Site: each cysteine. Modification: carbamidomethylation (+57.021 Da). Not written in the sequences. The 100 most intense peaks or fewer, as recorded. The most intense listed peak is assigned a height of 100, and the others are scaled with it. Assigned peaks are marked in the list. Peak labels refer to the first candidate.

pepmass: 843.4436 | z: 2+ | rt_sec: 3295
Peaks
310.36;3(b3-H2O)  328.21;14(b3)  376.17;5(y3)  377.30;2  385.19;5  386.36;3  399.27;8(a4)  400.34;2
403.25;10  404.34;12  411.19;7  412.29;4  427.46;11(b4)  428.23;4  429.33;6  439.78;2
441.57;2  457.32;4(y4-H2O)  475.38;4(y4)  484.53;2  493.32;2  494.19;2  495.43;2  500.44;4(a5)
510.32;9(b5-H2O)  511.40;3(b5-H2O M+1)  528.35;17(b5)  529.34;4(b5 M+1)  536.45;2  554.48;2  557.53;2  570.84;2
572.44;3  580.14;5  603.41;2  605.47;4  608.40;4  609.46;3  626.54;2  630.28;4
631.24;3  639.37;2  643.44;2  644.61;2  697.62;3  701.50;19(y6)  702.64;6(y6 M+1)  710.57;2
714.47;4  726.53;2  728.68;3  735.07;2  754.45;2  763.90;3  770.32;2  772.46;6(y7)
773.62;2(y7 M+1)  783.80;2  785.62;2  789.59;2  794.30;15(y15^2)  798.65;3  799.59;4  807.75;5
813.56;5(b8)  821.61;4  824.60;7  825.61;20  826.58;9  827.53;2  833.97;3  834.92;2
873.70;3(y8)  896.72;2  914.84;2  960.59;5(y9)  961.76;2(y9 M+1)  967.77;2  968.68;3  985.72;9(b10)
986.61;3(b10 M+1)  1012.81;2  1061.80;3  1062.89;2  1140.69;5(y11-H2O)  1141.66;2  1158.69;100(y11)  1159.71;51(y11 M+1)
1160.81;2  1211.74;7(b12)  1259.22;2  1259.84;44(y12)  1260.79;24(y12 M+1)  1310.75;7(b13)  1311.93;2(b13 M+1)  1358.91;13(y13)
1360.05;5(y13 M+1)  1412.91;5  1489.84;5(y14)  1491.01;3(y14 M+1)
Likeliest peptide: VPMVTPTSTAPEVTQK (prob. 99%)
Precursor mass error: +1.2 ppm
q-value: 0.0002
From protein: Receptor family ligand-binding protein (MXAN_1151, Q1DD62)
Species: Myxococcus xanthus
Residues whose order the peaks leave open: P6-T7, P11-E12, T14-K16

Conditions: The sample was prepared from Myxococcus xanthus DK 1622. The sample: strain: DK1622; material: colony cells from interaction zone; medium: CTT agar (1.5%); pairing: wild type with wild type (non-boundary); genotype: wild type. The digest was prepared with trypsin. Measured on LTQ Orbitrap Velos (CID). Fragments were measured at unit resolution, so match them within 0.5 m/z.